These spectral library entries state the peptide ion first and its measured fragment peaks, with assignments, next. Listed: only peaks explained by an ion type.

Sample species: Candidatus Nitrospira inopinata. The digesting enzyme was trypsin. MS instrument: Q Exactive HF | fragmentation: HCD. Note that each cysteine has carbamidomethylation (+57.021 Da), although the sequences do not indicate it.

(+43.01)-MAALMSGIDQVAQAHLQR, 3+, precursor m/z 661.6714
147.059	15	a1
175.054	50	b1
175.119	21	y1
244.093	10	internal-DQ
246.091	100	b2
256.166	6	internal-AAL
276.102	6	internal-MSG
303.178	13	y2
317.129	92	b3
373.172	8	internal-SGID
416.262	13	y3
430.213	23	b4
553.321	20	y4
583.313	7	y10++
624.359	21	y5
668.361	8	y12++
711.879	17	y13++
752.417	23	y6
777.398	14	y14++
823.455	72	y7
922.524	24	y8
1033.561	7	y9-NH3
1050.583	15	y9
1165.609	28	y10
1422.754	8	y13
Assignment confidence: 90%